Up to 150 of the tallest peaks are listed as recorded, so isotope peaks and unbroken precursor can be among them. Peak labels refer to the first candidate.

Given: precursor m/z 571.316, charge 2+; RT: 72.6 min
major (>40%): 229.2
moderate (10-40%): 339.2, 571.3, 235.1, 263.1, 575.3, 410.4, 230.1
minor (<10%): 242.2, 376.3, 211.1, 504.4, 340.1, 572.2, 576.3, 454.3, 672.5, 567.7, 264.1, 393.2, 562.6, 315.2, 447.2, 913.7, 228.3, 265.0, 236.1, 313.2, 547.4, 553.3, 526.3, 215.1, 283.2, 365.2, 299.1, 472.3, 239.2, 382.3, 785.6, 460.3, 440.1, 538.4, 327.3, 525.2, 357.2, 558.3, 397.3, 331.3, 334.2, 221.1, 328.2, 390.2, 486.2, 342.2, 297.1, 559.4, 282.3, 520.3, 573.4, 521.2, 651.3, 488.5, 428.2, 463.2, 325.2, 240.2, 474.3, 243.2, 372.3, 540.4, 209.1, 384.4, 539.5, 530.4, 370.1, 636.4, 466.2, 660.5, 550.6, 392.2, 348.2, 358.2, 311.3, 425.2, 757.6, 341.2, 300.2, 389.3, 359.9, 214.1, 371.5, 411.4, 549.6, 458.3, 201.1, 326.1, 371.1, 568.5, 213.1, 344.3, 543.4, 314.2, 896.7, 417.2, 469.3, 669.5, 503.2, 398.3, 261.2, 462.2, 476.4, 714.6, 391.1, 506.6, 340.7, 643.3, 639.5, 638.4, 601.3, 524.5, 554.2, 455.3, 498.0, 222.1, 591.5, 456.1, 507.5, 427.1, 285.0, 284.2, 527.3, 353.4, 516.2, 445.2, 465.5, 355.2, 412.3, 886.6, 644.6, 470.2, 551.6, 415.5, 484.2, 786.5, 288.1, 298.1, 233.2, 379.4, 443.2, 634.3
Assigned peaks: y2 229.2 | a2 235.1 | b2 263.1 | y3-H2O 339.2 | y3 357.2 | b3 376.3 | b4 504.4 | b5 575.3 | b5 13C 576.3 | b6 672.5 | b7 785.6 | b7 13C 786.5
Possible peptides:
1. DFLQAPLQPL	99%
Monoisotopic mass: 1140.6179 Da
Matched intensity: 37%
Cleavages seen: 7 of 9
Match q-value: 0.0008
Termini: one end was not made by the enzyme
Residues whose order the peaks leave open: D1-F2, P9-L10

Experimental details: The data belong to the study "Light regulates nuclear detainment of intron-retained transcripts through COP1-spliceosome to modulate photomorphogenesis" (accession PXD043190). The origin of the sample is Arabidopsis thaliana. Conditions of this sample: genotype: DCS4 overexpression (Flag tag); treatment: immunoprecipitation bait DCS4 (Flag tag). Digestion enzyme: trypsin. Spectra were recorded on Orbitrap Fusion using HCD fragmentation. MS2 resolution: low (0.5 m/z tolerance).